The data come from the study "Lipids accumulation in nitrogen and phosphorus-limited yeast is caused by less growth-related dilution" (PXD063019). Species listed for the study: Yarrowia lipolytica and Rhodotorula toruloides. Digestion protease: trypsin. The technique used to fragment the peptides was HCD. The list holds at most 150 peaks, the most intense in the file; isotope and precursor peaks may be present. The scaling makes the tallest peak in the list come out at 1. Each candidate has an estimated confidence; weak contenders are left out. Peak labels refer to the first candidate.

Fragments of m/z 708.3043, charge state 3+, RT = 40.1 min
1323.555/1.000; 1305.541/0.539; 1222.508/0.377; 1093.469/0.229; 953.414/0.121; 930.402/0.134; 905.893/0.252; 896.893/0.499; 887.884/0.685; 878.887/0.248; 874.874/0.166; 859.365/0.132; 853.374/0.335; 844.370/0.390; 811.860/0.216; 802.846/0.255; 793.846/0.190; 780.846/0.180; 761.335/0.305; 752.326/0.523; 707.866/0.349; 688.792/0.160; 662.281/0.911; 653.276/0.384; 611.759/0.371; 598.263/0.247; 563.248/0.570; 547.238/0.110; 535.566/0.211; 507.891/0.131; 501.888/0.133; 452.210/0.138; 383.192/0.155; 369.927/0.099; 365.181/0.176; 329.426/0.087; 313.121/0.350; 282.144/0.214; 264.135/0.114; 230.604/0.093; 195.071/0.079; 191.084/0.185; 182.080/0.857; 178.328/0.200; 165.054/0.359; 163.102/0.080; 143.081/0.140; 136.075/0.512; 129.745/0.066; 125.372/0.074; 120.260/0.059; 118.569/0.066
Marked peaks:
- 182.080: y1
- 313.121: y2
- 859.365: b8
- 930.402: b9
- 1093.469: b10
- 547.238: b10 2+
- 1222.508: b11
- 611.759: b11 2+
- 1323.555: b12
- 662.281: b12 2+
- 761.335: b14 2+
- 811.860: b15 2+
- 905.893: b17 2+
- 1305.541: b12-H2O
- 653.276: b12-H2O 2+
- 752.326: b14-H2O 2+
- 802.846: b15-H2O 2+
- 853.374: b16-H2O 2+
- 896.893: b17-H2O 2+
- 136.075: immonium Y
Proposed peptide: VDSPHGHEAYETPTTTSMY (confidence 0.99)
Molecular formula: C91H131N23O34S
Calculated mass: 2121.8949 Da
Share of listed intensity explained: 57%
Bond coverage: 9 of 18
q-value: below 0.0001
Neutral mass: 2121.891 Da
Residues whose order the peaks leave open: V1-E8, P13-T14, T16-S17